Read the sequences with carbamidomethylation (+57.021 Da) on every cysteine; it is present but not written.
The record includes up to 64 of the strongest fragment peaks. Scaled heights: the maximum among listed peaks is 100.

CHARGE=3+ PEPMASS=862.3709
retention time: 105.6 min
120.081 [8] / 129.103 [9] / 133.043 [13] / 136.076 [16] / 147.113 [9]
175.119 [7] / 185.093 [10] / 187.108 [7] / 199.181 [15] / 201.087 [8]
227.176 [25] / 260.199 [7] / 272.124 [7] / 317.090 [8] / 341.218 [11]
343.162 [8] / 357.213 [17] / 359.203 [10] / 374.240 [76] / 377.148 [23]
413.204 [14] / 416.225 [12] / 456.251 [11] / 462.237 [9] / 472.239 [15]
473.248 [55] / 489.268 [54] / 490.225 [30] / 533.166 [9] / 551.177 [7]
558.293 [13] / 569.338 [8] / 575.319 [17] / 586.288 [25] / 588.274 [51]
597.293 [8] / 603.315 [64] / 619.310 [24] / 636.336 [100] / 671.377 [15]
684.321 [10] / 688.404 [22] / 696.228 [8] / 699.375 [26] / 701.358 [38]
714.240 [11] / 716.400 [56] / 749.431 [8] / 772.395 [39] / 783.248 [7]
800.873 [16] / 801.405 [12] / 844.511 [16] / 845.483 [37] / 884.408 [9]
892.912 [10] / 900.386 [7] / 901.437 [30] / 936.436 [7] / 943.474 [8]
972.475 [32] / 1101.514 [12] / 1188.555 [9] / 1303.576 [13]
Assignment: SSCSEYSPSPSLDSEAEALDGGPSR (0.99)
PTMs: only the fixed ones; Bond coverage: 16 of 24; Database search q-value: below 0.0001; Protein: Protein bassoon (BSN, Q9UPA5); Residues whose order the peaks leave open: S1-E5, P8-S9, P10-L12, P23-S24
Explained peaks:
* 175.119 = y1 +R
* 359.203 = y3 +PS
* 416.225 = y4 +G
* 473.248 = y5 +G
* 588.274 = y6 +D
* 701.358 = y7 +L
* 772.395 = y8 +A
* 901.437 = y9 +E
* 972.475 = y10 +A
* 1101.514 = y11 +E
* 1188.555 = y12 +S
* 1303.576 = y13 +D
* 800.873 = y16^2 +PSL
* 892.912 = y18^2 +PS
* 936.436 = y19^2 +S
* 551.177 = b5
* 714.240 = b6 +Y
* 884.408 = y9-NH3
* 317.090 = b3-H2O
* 533.166 = b5-H2O
* 696.228 = b6-H2O
* 272.124 = int(SPS)
* 343.162 = int(LDGG)
* 413.204 = int(PSLD)
* 133.043 = immonium C(cam)
* 136.076 = immonium Y

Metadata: The sample is from Homo sapiens. The sample: material: brain tissue; clinical group: idiopathic Parkinson's disease. Enzyme: trypsin. The instrument in this experiment was Q Exactive HF; ions were fragmented by HCD.